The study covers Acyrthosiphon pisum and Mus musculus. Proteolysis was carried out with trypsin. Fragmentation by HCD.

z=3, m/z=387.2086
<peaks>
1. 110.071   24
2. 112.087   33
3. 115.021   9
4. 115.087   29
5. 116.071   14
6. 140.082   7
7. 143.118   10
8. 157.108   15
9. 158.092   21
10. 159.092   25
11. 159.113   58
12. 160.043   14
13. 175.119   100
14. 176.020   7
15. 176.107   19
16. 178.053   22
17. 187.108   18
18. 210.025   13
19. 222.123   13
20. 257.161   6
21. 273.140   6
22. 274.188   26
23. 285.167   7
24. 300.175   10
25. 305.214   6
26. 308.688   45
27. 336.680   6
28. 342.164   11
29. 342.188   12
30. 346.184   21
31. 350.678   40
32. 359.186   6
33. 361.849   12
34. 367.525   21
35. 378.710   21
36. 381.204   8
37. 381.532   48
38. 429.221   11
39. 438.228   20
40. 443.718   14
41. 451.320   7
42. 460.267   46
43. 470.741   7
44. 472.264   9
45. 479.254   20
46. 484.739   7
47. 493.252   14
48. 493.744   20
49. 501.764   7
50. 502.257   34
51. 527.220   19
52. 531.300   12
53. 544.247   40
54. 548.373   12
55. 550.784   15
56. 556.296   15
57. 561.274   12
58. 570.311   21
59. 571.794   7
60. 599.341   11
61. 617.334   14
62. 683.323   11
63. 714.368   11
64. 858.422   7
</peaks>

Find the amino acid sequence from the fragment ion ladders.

The neutral mass calculated from the precursor m/z 387.2086 and charge 3+ is 1158.604 Da.

Here is the y series, read from the C-terminus and starting from water plus a proton (19.018):
y1 175.119: +156.101 = R
y2 274.188: +99.069 = V
y3 460.267: +186.079 = W
How far from the last y ion to MH+? 699.34 = an unassigned stretch

b series from the N-terminal end, starting value H+ (1.007):
b2 285.167: +284.160 = a gap, perhaps Q + R
b3 342.188: +57.021 = G
b4 429.221: +87.033 = S
b5 544.247: +115.026 = D

Across the two ladders, b 544.247 to the complement of y 460.267: 156.10 = R

Partial sequence: <gap 284.160>GSDRWVR.

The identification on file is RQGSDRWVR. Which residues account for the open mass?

RQ weighs 284.160, for the gap of 284.160.
Whole peptide: calculated 1158.601 Da, measured 1158.604.

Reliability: 99%
Ions assigned:
- imm(R-NH3), 112.087
- y1-H2O, 157.108
- y1-NH3, 158.092
- imm(W), 159.092
- y1, 175.119
- y3-NH3 2+, 222.123
- y2-NH3, 257.161
- y2, 274.188
- b2, 285.167
- y4-NH3 2+, 300.175
- y4 2+, 308.688
- b6-NH3 2+, 342.164
- b3, 342.188
- b6 2+, 350.678
- prec-H2O 3+, 381.204
- prec-NH3 3+, 381.532
- b4, 429.221
- y7 2+, 438.228
- b7 2+, 443.718
- y3, 460.267
- b8-NH3 2+, 484.739
- b8 2+, 493.252
- y8-NH3 2+, 493.744
- y8 2+, 502.257
- b5-NH3, 527.220
- b5, 544.247
- y4-NH3, 599.341
- b6-NH3, 683.323
- y5-NH3, 714.368
- y7-NH3, 858.422